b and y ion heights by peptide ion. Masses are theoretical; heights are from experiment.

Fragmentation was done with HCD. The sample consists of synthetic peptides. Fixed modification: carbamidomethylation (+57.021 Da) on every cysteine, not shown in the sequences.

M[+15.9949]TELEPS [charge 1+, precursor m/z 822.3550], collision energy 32
203.103 <340> [y_2] / 249.090 <1000> [b_2] / 378.133 <990> [b_3] / 491.217 <510> [b_4] / 620.260 <320> [b_5]

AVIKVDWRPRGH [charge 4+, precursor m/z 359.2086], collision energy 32
171.113 <80> [b_2] / 311.680 <120> [y_5++] / 369.199 <40> [y_3] / 384.212 <90> [y_9+++] / 404.720 <1000> [y_6++]
421.907 <20> [y_10+++] / 462.233 <200> [y_7++] / 466.252 <30> [y_4] / 511.768 <840> [y_8++] / 575.815 <850> [y_9++]
622.353 <10> [y_5] / 632.357 <80> [y_10++] / 808.432 <10> [y_6]

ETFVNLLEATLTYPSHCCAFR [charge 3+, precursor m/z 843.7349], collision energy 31
175.119 <110> [y_1] / 231.098 <90> [b_2] / 378.166 <160> [b_3] / 393.224 <20> [y_3] / 425.676 <20> [y_6++]
477.234 <40> [b_4] / 517.718 <230> [y_8++] / 553.255 <20> [y_4] / 591.277 <20> [b_5] / 599.250 <130> [y_9++]
649.774 <80> [y_10++] / 704.361 <60> [b_6] / 706.316 <80> [y_11++] / 713.286 <80> [y_5] / 756.840 <130> [y_12++]
792.358 <200> [y_13++] / 850.345 <50> [y_6] / 856.880 <280> [y_14++] / 913.422 <340> [y_15++] / 937.377 <70> [y_7]
969.964 <100> [y_16++] / 1026.985 <190> [y_17++] / 1034.429 <1000> [y_8] / 1076.519 <60> [y_18++] / 1197.493 <240> [y_9]
1298.541 <270> [y_10] / 1411.625 <90> [y_11] / 1512.672 <50> [y_12]

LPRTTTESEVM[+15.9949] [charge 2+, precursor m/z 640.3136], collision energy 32
166.053 <1000> [y_1] / 265.122 <360> [y_2] / 367.245 <20> [b_3] / 443.735 <30> [b_8++] / 481.196 <20> [y_4]
508.256 <40> [b_9++] / 670.388 <40> [b_6] / 799.431 <240> [b_7] / 886.463 <160> [b_8] / 1015.505 <950> [b_9]
1114.574 <250> [b_10]